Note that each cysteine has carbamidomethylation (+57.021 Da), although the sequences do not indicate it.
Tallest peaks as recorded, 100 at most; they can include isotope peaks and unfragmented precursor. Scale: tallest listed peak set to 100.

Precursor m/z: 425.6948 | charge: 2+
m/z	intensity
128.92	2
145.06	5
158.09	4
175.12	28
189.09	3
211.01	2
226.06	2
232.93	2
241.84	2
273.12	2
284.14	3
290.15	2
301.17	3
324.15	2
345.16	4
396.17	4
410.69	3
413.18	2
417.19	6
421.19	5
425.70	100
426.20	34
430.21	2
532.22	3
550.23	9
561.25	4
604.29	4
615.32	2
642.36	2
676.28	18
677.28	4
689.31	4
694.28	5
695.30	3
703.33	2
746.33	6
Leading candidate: SGREMDR
Confidence: 0.99
Modified residues: none | Molecular formula: C31H55N13O13S | Protein: Protein PRRC2C-like (LOC113493000, A0A7E5VE28) | Species: Trichoplusia ni | Precursor neutral mass: 849.375 Da
Assignments:
ion	m/z
b2+	145.06
y1-NH3+	158.09
y1+	175.12
y2-NH3+	273.12
b3-NH3+	284.14
y2+	290.15
b3+	301.17
y5-NH3++	345.16
b4-NH3+	413.18
p-NH3++	417.19
y3+	421.19
p++	425.70
p++ iso1	426.20
b4+	430.21
y4-H2O+	532.22
y4+	550.23
b5+	561.25
b6+	676.28
b6+ iso1	677.28
y5-NH3+	689.31
y6-NH3+	746.33

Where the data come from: Species: Trichoplusia ni. Conditions of this sample: strain: High Five cells; material: purified recombinant human UBR4/KCMF1/CALM1 complex with copurified insect proteins; extract: HisTrap affinity and size-exclusion purification. Cleaved with trypsin. Data were collected with HCD fragmentation on Orbitrap Exploris 480.